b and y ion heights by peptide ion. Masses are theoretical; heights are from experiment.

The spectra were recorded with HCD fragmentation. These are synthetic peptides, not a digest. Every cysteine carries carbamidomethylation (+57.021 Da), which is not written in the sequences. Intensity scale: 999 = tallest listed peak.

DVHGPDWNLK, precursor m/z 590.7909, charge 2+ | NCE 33
147.113 -> 320 (y1)
215.103 -> 30 (b2)
260.197 -> 200 (y2)
352.162 -> 669 (b3)
374.240 -> 170 (y3)
404.175 -> 20 (b7²⁺)
409.183 -> 200 (b4)
461.196 -> 20 (b8²⁺)
483.743 -> 999 (y8²⁺)
506.236 -> 20 (b5)
533.277 -> 60 (y9²⁺)
560.319 -> 280 (y4)
621.263 -> 180 (b6)
675.346 -> 30 (y5)
772.399 -> 260 (y6)
807.342 -> 80 (b7)
829.420 -> 759 (y7)
921.385 -> 190 (b8)
966.479 -> 100 (y8)
1034.469 -> 40 (b9)

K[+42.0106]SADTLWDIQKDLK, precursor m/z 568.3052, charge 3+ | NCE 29
147.113 -> 250 (y1)
258.145 -> 290 (b2)
260.197 -> 899 (y2)
329.182 -> 110 (b3)
372.734 -> 90 (y6²⁺)
375.224 -> 90 (y3)
422.714 -> 40 (b7²⁺)
430.248 -> 80 (y7²⁺)
444.209 -> 170 (b4)
503.319 -> 140 (y4)
523.287 -> 260 (y8²⁺)
545.257 -> 200 (b5)
579.830 -> 80 (y9²⁺)
630.353 -> 260 (y10²⁺)
631.377 -> 220 (y5)
658.341 -> 260 (b6)
687.867 -> 210 (y11²⁺)
722.359 -> 490 (b12²⁺)
723.385 -> 899 (y12²⁺)
744.461 -> 240 (y6)
766.901 -> 999 (y13²⁺)
778.901 -> 20 (b13²⁺)
844.420 -> 40 (b7)
859.488 -> 579 (y7)
959.447 -> 140 (b8)
1045.568 -> 460 (y8)
1072.531 -> 30 (b9)
1158.652 -> 50 (y9)

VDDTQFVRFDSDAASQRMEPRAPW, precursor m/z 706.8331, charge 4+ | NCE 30
215.103 -> 176 (b2)
302.150 -> 44 (y2)
330.130 -> 88 (b3)
431.177 -> 29 (b4)
559.236 -> 15 (b5)
626.341 -> 103 (y5)
629.311 -> 15 (y10²⁺)
664.830 -> 29 (y11²⁺)
673.987 -> 132 (y17³⁺)
700.349 -> 191 (y12²⁺)
707.009 -> 176 (y18³⁺)
756.032 -> 235 (y19³⁺)
757.862 -> 44 (y13²⁺)
798.718 -> 191 (y20³⁺)
801.378 -> 103 (y14²⁺)
832.401 -> 279 (y21³⁺)
858.892 -> 15 (y15²⁺)
870.743 -> 735 (y22³⁺)
909.086 -> 999 (y23³⁺)
932.426 -> 44 (y16²⁺)

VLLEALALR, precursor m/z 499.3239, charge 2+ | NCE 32
175.119 -> 70 (y1)
213.160 -> 370 (b2)
288.203 -> 20 (y2)
326.244 -> 30 (b3)
359.240 -> 90 (y3)
455.286 -> 10 (b4)
472.324 -> 130 (y4)
543.361 -> 420 (y5)
672.404 -> 589 (y6)
785.488 -> 999 (y7)
898.572 -> 140 (y8)

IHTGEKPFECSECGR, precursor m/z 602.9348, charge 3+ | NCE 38
175.119 -> 80 (y1)
232.140 -> 60 (y2)
251.150 -> 659 (b2)
352.198 -> 60 (b3)
392.171 -> 180 (y3)
521.214 -> 100 (y4)
571.224 -> 130 (y9²⁺)
608.246 -> 300 (y5)
635.271 -> 80 (y10²⁺)
728.303 -> 20 (y12²⁺)
768.276 -> 470 (y6)
778.827 -> 50 (y13²⁺)
897.319 -> 350 (y7)
1044.387 -> 290 (y8)
1141.440 -> 999 (y9)
1269.535 -> 10 (y10)

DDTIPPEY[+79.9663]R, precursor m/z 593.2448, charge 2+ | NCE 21
175.119 -> 30 (y1)
332.109 -> 240 (b3)
371.152 -> 250 (y5²⁺)
445.193 -> 150 (b4)
644.244 -> 20 (y4)
741.297 -> 999 (y5)
854.381 -> 10 (y6)

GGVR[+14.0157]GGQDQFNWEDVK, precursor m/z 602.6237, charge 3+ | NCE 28
147.113 -> 230 (y1)
246.181 -> 509 (y2)
313.672 -> 40 (b7²⁺)
361.208 -> 230 (y3)
371.186 -> 430 (b8²⁺)
384.235 -> 110 (b4)
435.215 -> 190 (b9²⁺)
469.224 -> 50 (y7²⁺)
490.251 -> 290 (y4)
498.278 -> 130 (b6)
508.749 -> 90 (b10²⁺)
626.337 -> 500 (b7)
676.330 -> 669 (y5)
741.364 -> 589 (b8)
790.373 -> 999 (y6)
869.422 -> 629 (b9)
937.441 -> 719 (y7)
1016.491 -> 60 (b10)
1065.500 -> 40 (y8)
1130.534 -> 50 (b11)
1180.527 -> 50 (y9)

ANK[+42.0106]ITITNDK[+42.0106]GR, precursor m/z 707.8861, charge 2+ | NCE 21
175.119 -> 10 (y1)
186.087 -> 20 (b2)
232.140 -> 60 (y2)
356.193 -> 709 (b3)
402.246 -> 40 (y3)
469.277 -> 360 (b4)
517.273 -> 50 (y4)
570.325 -> 110 (b5)
615.346 -> 270 (y10²⁺)
631.316 -> 150 (y5)
672.367 -> 40 (y11²⁺)
683.409 -> 100 (b6)
732.363 -> 519 (y6)
784.456 -> 40 (b7)
845.448 -> 250 (y7)
946.495 -> 999 (y8)
1013.526 -> 10 (b9)
1059.579 -> 350 (y9)
1183.632 -> 20 (b10)
1229.685 -> 30 (y10)

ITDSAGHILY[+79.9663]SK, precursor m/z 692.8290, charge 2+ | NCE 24
147.113 -> 80 (y1)
215.139 -> 170 (b2)
234.145 -> 220 (y2)
330.166 -> 60 (b3)
417.198 -> 80 (b4)
420.704 -> 10 (y6²⁺)
449.215 -> 10 (y7²⁺)
477.174 -> 380 (y3)
484.734 -> 10 (y8²⁺)
488.235 -> 70 (b5)
528.250 -> 380 (y9²⁺)
545.257 -> 40 (b6)
585.763 -> 639 (y10²⁺)
590.259 -> 330 (y4)
636.287 -> 999 (y11²⁺)
682.315 -> 220 (b7)
703.343 -> 230 (y5)
795.400 -> 290 (b8)
840.402 -> 160 (y6)
897.423 -> 390 (y7)
908.484 -> 250 (b9)
968.460 -> 150 (y8)
1055.492 -> 150 (y9)
1151.513 -> 230 (b10)
1170.519 -> 290 (y10)
1238.545 -> 100 (b11)
1271.567 -> 70 (y11)

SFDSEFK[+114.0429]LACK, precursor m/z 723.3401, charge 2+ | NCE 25
147.113 -> 340 (y1)
235.108 -> 509 (b2)
307.143 -> 579 (y2)
350.135 -> 579 (b3)
378.181 -> 759 (y3)
437.167 -> 120 (b4)
440.739 -> 70 (y6²⁺)
491.265 -> 599 (y4)
505.260 -> 50 (y7²⁺)
548.776 -> 200 (y8²⁺)
566.209 -> 170 (b5)
606.290 -> 819 (y9²⁺)
679.824 -> 210 (y10²⁺)
713.278 -> 120 (b6)
733.403 -> 739 (y5)
880.471 -> 999 (y6)
955.416 -> 280 (b7)
1009.514 -> 460 (y7)
1068.500 -> 280 (b8)
1096.546 -> 719 (y8)
1139.537 -> 310 (b9)
1211.573 -> 979 (y9)

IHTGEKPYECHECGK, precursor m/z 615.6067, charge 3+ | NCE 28
147.113 -> 20 (y1)
204.134 -> 30 (y2)
251.150 -> 470 (b2)
352.198 -> 70 (b3)
364.165 -> 50 (y3)
395.652 -> 30 (y6²⁺)
493.208 -> 20 (y4)
590.232 -> 80 (y9²⁺)
630.266 -> 30 (y5)
654.279 -> 30 (y10²⁺)
718.800 -> 20 (y11²⁺)
747.311 -> 180 (y12²⁺)
790.297 -> 40 (y6)
797.835 -> 999 (y13²⁺)
866.364 -> 20 (y14²⁺)
919.340 -> 20 (y7)
1179.456 -> 130 (y9)

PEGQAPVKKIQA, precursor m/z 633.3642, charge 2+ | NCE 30
218.114 -> 430 (y2)
227.103 -> 819 (b2)
284.124 -> 390 (b3)
331.198 -> 200 (y3)
412.183 -> 490 (b4)
459.293 -> 300 (y4)
468.269 -> 230 (b9²⁺)
483.220 -> 480 (b5)
520.317 -> 599 (y10²⁺)
524.811 -> 280 (b10²⁺)
584.838 -> 290 (y11²⁺)
587.388 -> 220 (y5)
588.840 -> 829 (b11²⁺)
679.341 -> 290 (b7)
783.509 -> 999 (y7)
807.436 -> 160 (b8)
854.546 -> 430 (y8)
935.531 -> 330 (b9)
1039.626 -> 410 (y10)
1048.615 -> 470 (b10)

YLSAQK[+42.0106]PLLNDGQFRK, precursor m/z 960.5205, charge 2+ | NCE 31
277.155 -> 110 (b2)
364.187 -> 30 (b3)
563.282 -> 40 (b5)
594.330 -> 60 (y10²⁺)
635.362 -> 200 (y5)
679.383 -> 60 (y11²⁺)
733.388 -> 70 (b6)
750.389 -> 30 (y6)
778.931 -> 20 (y13²⁺)
822.447 -> 40 (y14²⁺)
864.432 -> 80 (y7)
977.516 -> 80 (y8)
1170.652 -> 120 (b10)
1187.653 -> 999 (y10)
1357.759 -> 150 (y11)
1485.817 -> 70 (y12)
1556.854 -> 20 (y13)
1643.886 -> 30 (y14)